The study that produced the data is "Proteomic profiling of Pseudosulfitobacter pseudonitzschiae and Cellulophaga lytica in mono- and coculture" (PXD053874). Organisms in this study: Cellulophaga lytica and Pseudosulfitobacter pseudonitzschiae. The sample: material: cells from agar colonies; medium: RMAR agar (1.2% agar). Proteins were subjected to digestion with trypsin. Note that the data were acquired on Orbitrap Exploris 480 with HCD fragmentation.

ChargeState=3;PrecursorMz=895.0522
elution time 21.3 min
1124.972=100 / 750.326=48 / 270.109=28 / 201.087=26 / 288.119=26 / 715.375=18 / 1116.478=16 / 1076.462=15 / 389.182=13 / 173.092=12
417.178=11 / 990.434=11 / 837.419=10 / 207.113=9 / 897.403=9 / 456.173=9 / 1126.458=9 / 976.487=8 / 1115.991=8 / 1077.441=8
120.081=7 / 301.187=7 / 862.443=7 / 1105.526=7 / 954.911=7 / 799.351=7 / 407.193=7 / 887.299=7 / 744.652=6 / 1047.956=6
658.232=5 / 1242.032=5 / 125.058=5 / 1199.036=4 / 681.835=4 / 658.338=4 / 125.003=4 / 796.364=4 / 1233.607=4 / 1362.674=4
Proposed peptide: AESFPGDADSDNDEKENFGGGATAGPK (prob. 0.99)
Chemical formula: C111H163N31O47 | Monoisotopic mass: 2682.1318 Da | Precursor mass error: +1.1 ppm | Share of listed intensity explained: 75% | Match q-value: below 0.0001 | Stretches of unproven order: A1-E2, S10-D11, N12-D13, E14-K15, G19-A24, G25-K27
Fragment ions:
1124.972	y23(2+)
270.109	b3-H2O
201.087	b2
288.119	b3
715.375	y9
1116.478	y23-NH3(2+)
1076.462	y22(2+)
389.182	internal SFPG
173.092	a2
417.178	b4-H2O
990.434	y20(2+)
897.403	y18(2+)
456.173	internal PGDAD
976.487	y11
1115.991	y23-H2O(2+)
120.081	imm F
301.187	y3
862.443	y10
1105.526	y12
954.911	y19(2+)
799.351	y24(3+)
1047.956	y21(2+)
1242.032	y25(2+)
681.835	y14(2+)
796.364	y16(2+)
1362.674	y14